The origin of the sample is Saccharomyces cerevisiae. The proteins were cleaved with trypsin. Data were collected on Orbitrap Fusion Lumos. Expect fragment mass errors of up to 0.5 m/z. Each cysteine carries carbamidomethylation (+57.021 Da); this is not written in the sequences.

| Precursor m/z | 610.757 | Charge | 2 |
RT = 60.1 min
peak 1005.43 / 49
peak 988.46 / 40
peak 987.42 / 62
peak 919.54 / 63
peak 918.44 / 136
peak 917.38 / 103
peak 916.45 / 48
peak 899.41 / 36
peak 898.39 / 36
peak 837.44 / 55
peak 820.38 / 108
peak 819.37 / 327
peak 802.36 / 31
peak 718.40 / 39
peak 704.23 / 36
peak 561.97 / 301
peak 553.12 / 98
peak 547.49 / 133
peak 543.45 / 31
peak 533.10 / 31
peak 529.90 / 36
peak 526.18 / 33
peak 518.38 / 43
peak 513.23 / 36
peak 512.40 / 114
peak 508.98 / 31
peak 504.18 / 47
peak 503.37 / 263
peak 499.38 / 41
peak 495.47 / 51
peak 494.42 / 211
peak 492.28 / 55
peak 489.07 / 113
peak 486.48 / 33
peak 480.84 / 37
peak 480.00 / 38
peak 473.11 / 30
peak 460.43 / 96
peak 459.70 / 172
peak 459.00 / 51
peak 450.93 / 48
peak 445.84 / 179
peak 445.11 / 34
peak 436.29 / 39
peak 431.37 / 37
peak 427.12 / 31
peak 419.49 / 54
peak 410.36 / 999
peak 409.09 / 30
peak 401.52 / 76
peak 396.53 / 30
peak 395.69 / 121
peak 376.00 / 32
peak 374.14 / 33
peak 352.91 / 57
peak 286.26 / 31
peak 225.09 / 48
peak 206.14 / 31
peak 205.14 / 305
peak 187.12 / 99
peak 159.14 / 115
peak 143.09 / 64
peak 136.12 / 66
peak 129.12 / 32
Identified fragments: y_2-H2O 187.12 | y_2 205.14 | y_3-H2O 286.26 | b_7-H3PO4^2+ 410.36 | b_4-H3PO4 492.28 | b_9-H3PO4^2+ 503.37 | precursor-H3PO4^2+ 561.97 | b_6-H3PO4 704.23 | b_6 802.36 | b_7-H3PO4 819.37 | b_7-H3PO4 M+1 820.38 | y_8-H2O 898.39 | y_8 916.45 | b_7 917.38 | b_8-H3PO4 918.44 | b_8-H3PO4 M+1 919.54 | b_9-H3PO4 1005.43
What it could be:
1) S[Phospho]HERPDDVSV, 0.99
Molecular formula: C46H74N15O22P
Intensity explained: 51%
Backbone bonds with an ion: 4 of 9
From protein: Protein SUR7 (SUR7, P54003)
Protein positions: 293-302
Neutral mass: 1219.499 Da